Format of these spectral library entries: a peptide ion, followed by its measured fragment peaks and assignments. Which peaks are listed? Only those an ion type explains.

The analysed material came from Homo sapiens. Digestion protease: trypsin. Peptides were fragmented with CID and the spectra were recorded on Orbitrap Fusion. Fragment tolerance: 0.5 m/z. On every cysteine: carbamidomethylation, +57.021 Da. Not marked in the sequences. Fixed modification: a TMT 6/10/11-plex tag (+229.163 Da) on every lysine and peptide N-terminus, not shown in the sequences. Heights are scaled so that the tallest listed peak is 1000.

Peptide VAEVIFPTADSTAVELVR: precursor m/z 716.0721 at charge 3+
[986.8, 1000] (b17(2+))
[757.7, 775] (b13-H2O(2+))
[629.9, 730] (y12(2+))
[888.4, 600] (b6)
[937.3, 517] (b16(2+))
[741.4, 493] (b5)
[816.2, 468] (b14(2+))
[710.3, 294] (precursor-H2O(3+))
[570.5, 257] (b9-H2O(2+))
[615.5, 244] (y5)
[703.4, 232] (y13(2+))
[686.3, 214] (y6)
[880.7, 210] (b15(2+))
[516.3, 193] (y4)
[989.4, 191] (y9)
[680.3, 169] (b11(2+))
[1258.7, 140] (y12)
[694.5, 139] (y13-H2O(2+))
[637.1, 130] (b10(2+))
[787.7, 109] (y7)
[874.5, 109] (y8)
[809.8, 109] (y15(2+))
[274.1, 105] (y2)
Estimated probability: 99%

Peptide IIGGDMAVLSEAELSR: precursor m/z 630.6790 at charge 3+
[858.6, 1000] (b15(2+))
[550.4, 964] (b9(2+))
[814.8, 750] (b14(2+))
[694.0, 732] (b12(2+))
[493.8, 718] (b8(2+))
[791.3, 544] (y7)
[758.2, 477] (b13(2+))
[575.3, 370] (y5)
[887.4, 340] (b7)
[649.4, 329] (b11-H2O(2+))
[624.7, 316] (precursor-H2O(3+))
[504.3, 308] (y4)
[986.5, 295] (b8)
[593.7, 292] (b10(2+))
[262.1, 272] (y2)
[375.2, 231] (y3)
[603.4, 227] (y11(2+))
[904.4, 219] (y8)
[704.3, 208] (y6)
[584.8, 181] (b10-H2O(2+))
[792.4, 155] (y7+i)
[658.4, 110] (b11(2+))
[905.4, 108] (y8+i)
[1099.6, 106] (b9)
[576.3, 90] (y5+i)
[888.5, 86] (b7+i)
[987.5, 72] (b8+i)
[773.3, 72] (y7-H2O)
[505.3, 68] (y4+i)
[452.8, 65] (y8(2+))
Estimated probability: 99%

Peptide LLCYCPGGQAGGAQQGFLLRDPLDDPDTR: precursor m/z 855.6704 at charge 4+
[828.2, 1000] (y24(3+))
[1036.3, 584] (y19(2+))
[675.6, 517] (b10(2+))
[1241.4, 437] (y24(2+))
[939.4, 381] (b5)
[1071.8, 297] (y20(2+))
[940.5, 270] (b5+i)
[881.5, 113] (y25(3+))
[1007.8, 103] (y18(2+))
[779.4, 86] (b4)
[616.3, 72] (b3)
[979.2, 72] (y17(2+))
[1135.8, 68] (y21(2+))
[943.5, 46] (y16(2+))
[780.4, 41] (b4+i)
[603.2, 35] (y5)
[456.3, 33] (b2)
[1043.3, 33] (y9)
[879.7, 33] (y15(2+))
[718.4, 31] (y6)
Estimated probability: 99%

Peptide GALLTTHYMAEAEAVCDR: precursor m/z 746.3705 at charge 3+
[543.9, 1000] (b8(2+))
[709.5, 796] (b11(2+))
[462.3, 755] (b7(2+))
[645.0, 664] (b10(2+))
[845.1, 555] (b14(2+))
[1151.4, 485] (y10)
[609.3, 461] (b9(2+))
[1020.4, 458] (y9)
[786.5, 393] (b6)
[820.3, 351] (y7)
[1314.6, 330] (y11)
[809.2, 320] (b13(2+))
[949.4, 320] (y8)
[620.3, 304] (y5)
[453.2, 276] (b3-H2O)
[1032.0, 241] (b17(2+))
[726.4, 229] (y12(2+))
[1152.3, 200] (y10+i)
[450.1, 177] (y3)
[685.5, 167] (b5)
[923.5, 165] (b7)
[549.3, 155] (y4)
[821.2, 155] (y7+i)
[787.4, 123] (b6+i)
[667.4, 121] (b5-H2O)
[717.4, 116] (y12-H2O(2+))
[950.4, 111] (y8+i)
[1021.4, 110] (y9+i)
[584.5, 109] (b4)
[749.2, 104] (y6)
Estimated probability: 99%